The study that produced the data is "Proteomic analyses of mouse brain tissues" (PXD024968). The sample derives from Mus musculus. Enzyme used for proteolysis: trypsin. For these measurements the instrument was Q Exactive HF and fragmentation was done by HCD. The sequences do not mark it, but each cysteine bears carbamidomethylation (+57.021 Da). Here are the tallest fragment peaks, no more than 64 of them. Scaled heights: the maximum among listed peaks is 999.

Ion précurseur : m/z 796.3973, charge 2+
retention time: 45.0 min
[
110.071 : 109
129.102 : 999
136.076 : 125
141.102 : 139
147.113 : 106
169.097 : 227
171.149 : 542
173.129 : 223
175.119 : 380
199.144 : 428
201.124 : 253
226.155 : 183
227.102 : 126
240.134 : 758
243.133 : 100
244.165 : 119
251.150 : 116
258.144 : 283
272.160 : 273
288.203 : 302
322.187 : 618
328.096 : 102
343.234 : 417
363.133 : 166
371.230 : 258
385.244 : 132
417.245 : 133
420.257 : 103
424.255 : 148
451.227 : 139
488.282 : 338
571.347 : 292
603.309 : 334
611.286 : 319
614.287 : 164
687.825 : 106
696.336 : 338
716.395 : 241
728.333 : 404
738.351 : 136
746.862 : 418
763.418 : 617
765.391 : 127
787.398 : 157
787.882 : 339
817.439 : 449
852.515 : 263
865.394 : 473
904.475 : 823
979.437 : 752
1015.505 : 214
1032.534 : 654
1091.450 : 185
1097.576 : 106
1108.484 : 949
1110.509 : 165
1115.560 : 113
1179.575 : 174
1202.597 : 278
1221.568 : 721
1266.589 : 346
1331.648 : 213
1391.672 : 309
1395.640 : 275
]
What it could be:
  VTGLLENHNYEFR	near certain
Chemical formula: C71H106N20O22 | Theoretical neutral mass: 1590.7791 Da | Error: +0.6 ppm | Matched intensity: 50% | Cleavages seen: 12 of 12 | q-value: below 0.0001 | Organism: Mus musculus | Neutral mass: 1590.780 Da | Stretches of unproven order: none
Peaks accounted for: 110.071 [imm. H], 136.076 [imm. Y], 173.129 [a2], 175.119 [y1], 201.124 [b2], 240.134 [b3-H2O], 243.133 [LE internal], 258.144 [b3], 272.160 [TGL internal], 322.187 [y2], 343.234 [a4], 371.230 [b4], 385.244 [TGLL internal], 451.227 [y3], 611.286 [y9++], 614.287 [y4], 687.825 [y11-NH3++], 696.336 [y11++], 728.333 [y5], 738.351 [y12-NH3++], 746.862 [y12++], 787.398 [precursor-H2O++], 787.882 [precursor-NH3++], 865.394 [y6], 979.437 [y7], 1091.450 [y8-NH3], 1108.484 [y8], 1221.568 [y9], 1391.672 [y11]
Likely co-fragmented peptide: VVESM(+15.99)QSTLDAEIR (2+), giving 199.144 [b2], 288.203 [y2], 417.245 [y3], 488.282 [y4], 603.309 [y5], 716.395 [y6], 817.439 [y7], 904.475 [y8], 1032.534 [y9], 1395.640 [y12]